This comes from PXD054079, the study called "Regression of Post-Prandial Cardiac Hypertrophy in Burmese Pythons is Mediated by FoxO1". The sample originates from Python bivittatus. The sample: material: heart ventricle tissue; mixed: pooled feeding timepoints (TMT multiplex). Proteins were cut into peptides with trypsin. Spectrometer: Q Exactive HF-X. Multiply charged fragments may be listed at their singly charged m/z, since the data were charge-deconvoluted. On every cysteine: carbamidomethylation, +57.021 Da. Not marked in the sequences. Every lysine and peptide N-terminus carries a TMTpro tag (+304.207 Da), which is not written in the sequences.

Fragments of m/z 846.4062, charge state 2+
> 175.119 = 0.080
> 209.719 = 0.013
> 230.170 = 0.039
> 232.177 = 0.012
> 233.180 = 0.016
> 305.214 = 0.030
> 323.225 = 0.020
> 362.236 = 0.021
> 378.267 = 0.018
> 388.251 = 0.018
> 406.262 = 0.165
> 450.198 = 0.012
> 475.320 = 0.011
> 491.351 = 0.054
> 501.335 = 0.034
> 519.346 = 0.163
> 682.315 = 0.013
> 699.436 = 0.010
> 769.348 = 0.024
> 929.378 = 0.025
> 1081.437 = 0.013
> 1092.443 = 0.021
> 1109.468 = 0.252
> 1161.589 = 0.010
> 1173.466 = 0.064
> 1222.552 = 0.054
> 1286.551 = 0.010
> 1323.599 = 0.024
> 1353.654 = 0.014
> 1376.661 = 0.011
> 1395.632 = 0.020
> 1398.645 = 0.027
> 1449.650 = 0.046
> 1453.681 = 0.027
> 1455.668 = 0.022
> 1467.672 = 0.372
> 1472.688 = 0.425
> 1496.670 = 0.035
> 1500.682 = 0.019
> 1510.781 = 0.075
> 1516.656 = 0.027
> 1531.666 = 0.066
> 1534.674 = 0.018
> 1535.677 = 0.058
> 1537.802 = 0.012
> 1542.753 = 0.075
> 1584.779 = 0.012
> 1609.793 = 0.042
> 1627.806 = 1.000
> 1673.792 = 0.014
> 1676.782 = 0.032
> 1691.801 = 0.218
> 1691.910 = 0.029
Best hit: TIPM(ox)CSSQYER
Assignment confidence: 0.99
Molecular formula: C64[13C]7H115N17[15N]2O24S2
Precursor mass error: -0.1 ppm
Intensity explained: 31%
Bonds covered: 6 of 10
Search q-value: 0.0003
Precursor neutral mass: 1690.798 Da
Stretches of unproven order: P3-M4, S7-E10
Ions assigned: y1+ = 175.119, y5+ = 682.315, y6+ = 769.348, y7+ = 929.378, y9+ = 1173.466, y10+ = 1286.551, b1+ = 406.262, b2+ = 519.346, y3-NH3+ = 450.198, y9-CH4SO+ = 1109.468, y10-CH4SO+ = 1222.552, b2-H2O+ = 501.335, b4-CH4SO+ = 699.436, b8-CH4SO+ = 1161.589, a1+ = 378.267, a2+ = 491.351, prec+ = 1691.801, cleaved tag = 305.214